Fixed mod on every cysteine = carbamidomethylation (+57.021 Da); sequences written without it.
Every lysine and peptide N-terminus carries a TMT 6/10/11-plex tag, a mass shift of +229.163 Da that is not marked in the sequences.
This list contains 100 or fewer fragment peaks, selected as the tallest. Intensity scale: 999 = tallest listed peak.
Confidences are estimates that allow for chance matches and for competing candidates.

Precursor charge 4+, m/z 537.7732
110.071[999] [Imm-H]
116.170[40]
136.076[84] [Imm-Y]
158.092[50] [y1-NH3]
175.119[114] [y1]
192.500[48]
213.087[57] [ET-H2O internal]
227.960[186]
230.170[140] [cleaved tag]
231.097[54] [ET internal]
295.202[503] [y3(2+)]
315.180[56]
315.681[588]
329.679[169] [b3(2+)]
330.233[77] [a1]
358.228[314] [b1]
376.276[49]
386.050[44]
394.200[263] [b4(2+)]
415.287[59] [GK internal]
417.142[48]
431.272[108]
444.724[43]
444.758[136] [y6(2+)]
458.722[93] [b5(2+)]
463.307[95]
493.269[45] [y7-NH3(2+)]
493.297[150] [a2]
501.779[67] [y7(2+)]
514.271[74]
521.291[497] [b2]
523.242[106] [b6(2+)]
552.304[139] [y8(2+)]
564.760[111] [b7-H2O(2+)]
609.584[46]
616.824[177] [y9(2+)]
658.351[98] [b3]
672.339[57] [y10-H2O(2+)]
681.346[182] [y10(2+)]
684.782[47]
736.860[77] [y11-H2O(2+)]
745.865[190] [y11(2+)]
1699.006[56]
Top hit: QYHEEETNPSDGKR, high, 99%
PTMs: only the fixed ones | Monoisotopic mass: 2147.0649 Da | Share of listed intensity explained: 77% | Bond coverage: 10 of 13 | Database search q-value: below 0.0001 | Protein: GH27759p (Dmel\CG1136, Q9VZJ2) | Observed mass: 2147.064 Da

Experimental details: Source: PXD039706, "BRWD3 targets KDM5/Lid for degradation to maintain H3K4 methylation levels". The specimen is from Drosophila melanogaster. Sample details: material: embryos; time: 18-24 h after egg laying; extract: anti-HA immunoprecipitation; mixed conditions: BRWD3-HA IP and Oregon-R control IP, 3 replicates each. Protease for the digest: trypsin. Setup: Orbitrap Fusion, HCD.